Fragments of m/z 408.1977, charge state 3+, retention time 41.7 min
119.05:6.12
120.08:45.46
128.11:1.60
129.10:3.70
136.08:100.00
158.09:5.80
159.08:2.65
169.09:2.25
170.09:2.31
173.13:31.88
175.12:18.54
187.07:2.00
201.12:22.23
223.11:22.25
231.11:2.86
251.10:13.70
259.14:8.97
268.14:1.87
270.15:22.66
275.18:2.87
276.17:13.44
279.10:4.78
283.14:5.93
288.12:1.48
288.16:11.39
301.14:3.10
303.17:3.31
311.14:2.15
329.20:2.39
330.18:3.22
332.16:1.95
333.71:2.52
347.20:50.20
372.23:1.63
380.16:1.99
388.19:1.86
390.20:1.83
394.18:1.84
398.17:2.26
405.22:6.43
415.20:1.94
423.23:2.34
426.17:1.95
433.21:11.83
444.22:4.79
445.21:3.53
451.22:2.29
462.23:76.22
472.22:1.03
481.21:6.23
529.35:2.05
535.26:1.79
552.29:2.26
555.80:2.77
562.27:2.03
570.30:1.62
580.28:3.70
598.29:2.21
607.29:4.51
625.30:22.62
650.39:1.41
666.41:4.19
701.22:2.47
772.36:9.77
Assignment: TVSYFYDATR
How sure: high
PTMs: none
Calculated monoisotopic mass: 1221.5666 Da
Precursor mass error: +3.8 ppm
Bond coverage: 8 of 9
Protein match: Homer protein homolog 3 (HOMER3, Q9NSC5)
Stretches of unproven order: T1-V2
Fragment annotation: 120.08 [Imm-F] | 136.08 [Imm-Y] | 158.09 [y1-NH3] | 159.08 [int DA-CO] | 173.13 [a2] | 175.12 [y1] | 187.07 [int DA] | 201.12 [b2] | 223.11 [y4-NH3++] | 251.10 [int SY] | 259.14 [y2-NH3] | 270.15 [b3-H2O] | 276.17 [y2] | 279.10 [int YD] | 283.14 [int YF-CO] | 288.12 [int DAT] | 288.16 [b3] | 311.14 [int YF] | 329.20 [y3-H2O] | 330.18 [y3-NH3] | 347.20 [y3] | 380.16 [int SYF-H2O] | 398.17 [int SYF] | 423.23 [a4] | 426.17 [int FYD] | 433.21 [b4-H2O] | 444.22 [y4-H2O] | 445.21 [y4-NH3] | 451.22 [b4] | 462.23 [y4] | 580.28 [b5-H2O] | 598.29 [b5] | 607.29 [y5-H2O] | 625.30 [y5] | 772.36 [y6]

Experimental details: The specimen is from Homo sapiens. Note that fragmentation was by HCD.